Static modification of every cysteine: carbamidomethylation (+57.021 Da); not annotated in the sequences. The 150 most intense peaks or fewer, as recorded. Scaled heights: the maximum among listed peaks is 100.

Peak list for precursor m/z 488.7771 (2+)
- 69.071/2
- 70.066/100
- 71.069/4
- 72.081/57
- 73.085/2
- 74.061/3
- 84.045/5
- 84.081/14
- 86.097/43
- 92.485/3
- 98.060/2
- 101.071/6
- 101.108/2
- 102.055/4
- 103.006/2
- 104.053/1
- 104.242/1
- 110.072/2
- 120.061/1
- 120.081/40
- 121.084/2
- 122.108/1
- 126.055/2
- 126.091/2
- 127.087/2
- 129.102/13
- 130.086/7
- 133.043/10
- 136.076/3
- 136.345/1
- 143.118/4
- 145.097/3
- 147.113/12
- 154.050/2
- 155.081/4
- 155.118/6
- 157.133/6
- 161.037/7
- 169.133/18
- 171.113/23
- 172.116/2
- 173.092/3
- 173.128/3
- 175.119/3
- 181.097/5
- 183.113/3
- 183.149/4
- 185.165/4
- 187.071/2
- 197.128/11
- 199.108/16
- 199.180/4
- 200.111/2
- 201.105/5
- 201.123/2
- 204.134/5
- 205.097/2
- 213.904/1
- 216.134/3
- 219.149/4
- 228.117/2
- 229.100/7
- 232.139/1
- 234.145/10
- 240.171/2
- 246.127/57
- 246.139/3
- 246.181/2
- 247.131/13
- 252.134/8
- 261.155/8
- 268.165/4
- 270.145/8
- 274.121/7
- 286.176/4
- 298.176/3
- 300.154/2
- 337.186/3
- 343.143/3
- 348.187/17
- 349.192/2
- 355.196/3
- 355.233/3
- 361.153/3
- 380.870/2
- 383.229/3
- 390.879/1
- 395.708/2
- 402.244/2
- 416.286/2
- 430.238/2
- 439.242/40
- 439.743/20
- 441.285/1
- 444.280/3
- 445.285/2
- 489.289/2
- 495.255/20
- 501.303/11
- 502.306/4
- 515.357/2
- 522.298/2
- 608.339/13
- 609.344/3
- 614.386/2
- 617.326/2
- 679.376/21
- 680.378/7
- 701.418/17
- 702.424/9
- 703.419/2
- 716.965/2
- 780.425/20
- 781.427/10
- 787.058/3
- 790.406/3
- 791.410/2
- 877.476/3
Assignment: VPTALFSGGK
Estimated confidence: firm, 99%
Modifications: none | Molecular formula: C45H73N11O13 | Precursor mass error: +0.7 ppm | Bonds covered: 9 of 9 | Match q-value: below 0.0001 | Order not fixed by the main ion series: none
What each peak is: 70.066 = Imm-P | 71.069 = Imm-P M+1 | 72.081 = Imm-V | 73.085 = Imm-V M+1 | 74.061 = Imm-T | 84.081 = Imm-K-NH3 | 86.097 = Imm-L/I | 101.108 = Imm-K | 120.081 = Imm-F | 121.084 = Imm-F M+1 | 129.102 = y1-H2O | 130.086 = y1-NH3 | 145.097 = internal-TA-CO | 147.113 = y1 | 155.081 = internal-TA-H2O | 169.133 = a2 | 171.113 = internal-PT-CO | 172.116 = internal-PT-CO M+1 | 173.092 = internal-TA | 181.097 = internal-PT-H2O | 197.128 = b2 | 199.108 = internal-PT | 200.111 = internal-PT M+1 | 204.134 = y2 | 252.134 = internal-PTA-H2O | 261.155 = y3 | 268.165 = internal-TAL-H2O | 270.145 = internal-PTA | 286.176 = internal-TAL | 298.176 = b3 | 348.187 = y4 | 349.192 = y4 M+1 | 383.229 = internal-PTAL | 430.238 = y9-H2O(2+) | 439.242 = y9(2+) | 439.743 = y9(2+) M+1 | 495.255 = y5 | 608.339 = y6 | 609.344 = y6 M+1 | 617.326 = internal-PTALFS | 679.376 = y7 | 680.378 = y7 M+1 | 780.425 = y8 | 781.427 = y8 M+1 | 877.476 = y9

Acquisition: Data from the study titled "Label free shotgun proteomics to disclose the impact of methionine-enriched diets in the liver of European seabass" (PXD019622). Organism: Dicentrarchus labrax. The sample: material: liver; time: 85 days of feeding. Enzyme: trypsin. For these measurements the instrument was Q Exactive.